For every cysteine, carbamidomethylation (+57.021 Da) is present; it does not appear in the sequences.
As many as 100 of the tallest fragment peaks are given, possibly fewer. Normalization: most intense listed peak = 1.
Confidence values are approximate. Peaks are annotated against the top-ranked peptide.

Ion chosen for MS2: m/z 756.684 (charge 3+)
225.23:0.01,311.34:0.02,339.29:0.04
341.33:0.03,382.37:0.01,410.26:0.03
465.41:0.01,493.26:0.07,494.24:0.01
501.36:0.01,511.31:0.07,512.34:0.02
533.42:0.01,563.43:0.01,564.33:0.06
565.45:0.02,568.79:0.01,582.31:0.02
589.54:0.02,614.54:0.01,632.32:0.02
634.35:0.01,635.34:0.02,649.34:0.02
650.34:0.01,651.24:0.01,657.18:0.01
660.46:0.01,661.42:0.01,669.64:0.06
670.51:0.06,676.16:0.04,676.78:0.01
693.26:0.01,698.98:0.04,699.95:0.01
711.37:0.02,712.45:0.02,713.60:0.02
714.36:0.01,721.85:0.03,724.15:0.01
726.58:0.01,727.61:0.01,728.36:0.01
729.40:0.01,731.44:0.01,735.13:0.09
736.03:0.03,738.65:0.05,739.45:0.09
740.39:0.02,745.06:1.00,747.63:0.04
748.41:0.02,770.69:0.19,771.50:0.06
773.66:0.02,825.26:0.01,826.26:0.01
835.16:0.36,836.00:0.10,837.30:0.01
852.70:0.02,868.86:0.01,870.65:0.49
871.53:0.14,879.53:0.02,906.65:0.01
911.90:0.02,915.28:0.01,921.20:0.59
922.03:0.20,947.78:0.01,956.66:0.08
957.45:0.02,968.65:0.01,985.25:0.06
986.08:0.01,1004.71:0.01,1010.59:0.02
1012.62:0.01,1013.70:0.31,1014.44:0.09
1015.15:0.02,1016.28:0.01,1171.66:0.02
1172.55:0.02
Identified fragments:
mz,ion
669.64,y11 2+
735.13,y12 2+
770.69,y13 2+
835.16,y14 2+
870.65,y15 2+
921.20,y16 2+
956.66,y17 2+
985.25,y18 2+
1013.70,y19 2+
676.16,y19 3+
738.65,b15 2+
339.29,b4-H2O
410.26,b5-H2O
511.31,b6-H2O
582.31,b7-H2O
512.34,b6-H2O isotope
Putative peptide: ELGGATAEAMCEALAFEADRR
Estimated probability: 99%
Runners-up: none found
Mods: only the fixed ones; Molecular formula: C93H150N28O34S2; Calculated mass: 2267.0311 Da; Explained intensity: 47%; Bonds covered: 10 of 20; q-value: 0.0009; Precursor neutral mass: 2267.030 Da; Order not fixed by the main ion series: E1-L2, C11-A15, F16-R21

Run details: The sample was obtained from Magallana gigas. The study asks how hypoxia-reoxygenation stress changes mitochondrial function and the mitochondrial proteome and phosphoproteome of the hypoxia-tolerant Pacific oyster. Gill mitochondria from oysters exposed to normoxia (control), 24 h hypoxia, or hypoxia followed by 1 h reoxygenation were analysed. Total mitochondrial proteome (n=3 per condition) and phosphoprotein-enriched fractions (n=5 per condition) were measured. Digestion enzyme: trypsin. Fragmented using CID. Fragments were measured at unit resolution, so match them within 0.5 m/z.